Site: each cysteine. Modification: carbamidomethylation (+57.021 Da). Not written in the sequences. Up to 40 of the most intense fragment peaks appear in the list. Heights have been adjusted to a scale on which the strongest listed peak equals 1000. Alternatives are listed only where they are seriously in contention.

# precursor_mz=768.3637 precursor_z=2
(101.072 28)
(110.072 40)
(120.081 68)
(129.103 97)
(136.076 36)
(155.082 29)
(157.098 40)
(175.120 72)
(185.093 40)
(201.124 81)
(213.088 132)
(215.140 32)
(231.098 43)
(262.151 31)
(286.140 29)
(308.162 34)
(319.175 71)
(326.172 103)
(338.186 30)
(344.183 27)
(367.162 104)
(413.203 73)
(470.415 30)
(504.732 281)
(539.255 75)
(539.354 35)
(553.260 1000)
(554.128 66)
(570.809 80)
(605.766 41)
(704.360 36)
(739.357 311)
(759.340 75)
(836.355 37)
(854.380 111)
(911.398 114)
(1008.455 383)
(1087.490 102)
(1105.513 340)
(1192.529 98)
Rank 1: ETLSPPGN[Deamidated]GCAIYR
How sure: 99%
Precursor error: +2.8 ppm
Bond coverage: 9 of 13
Species: Homo sapiens
Precursor neutral mass: 1534.713 Da
Order taken from the database: E1-T2, G7-N8, C10-I12
Identified fragments: 136.08: immonium Y, 155.08: internal-PG, 157.10: internal-SP-CO, 175.12: y1, 185.09: internal-SP, 201.12: internal-LS, 213.09: b2-H2O, 215.14: internal-TL, 231.10: b2, 326.17: b3-H2O, 338.19: y2, 344.18: b3, 367.16: internal-PPGN[Deamidated], 413.20: b4-H2O, 504.73: y9^2, 553.26: y10^2, 739.36: y6, 854.38: b9, 911.40: y8, 1008.46: y9, 1105.51: y10, 1192.53: y11

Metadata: Taxonomy: Homo sapiens. GFP-Trap pull-downs from K562 nuclear extracts; short NuPAGE run, single-slice in-gel trypsin digestion; nano-LC C18 (50 cm) 90 min gradient on Q Exactive Plus, data-dependent top-10 HCD; MaxQuant LFQ/iBAQ. Conditions of this sample: strain: K562; genotype: expressing GFP-RING1B; treatment: vehicle (DMSO); extract: GFP-Trap pull-down. The digest was prepared with trypsin. Fragmentation was done with HCD.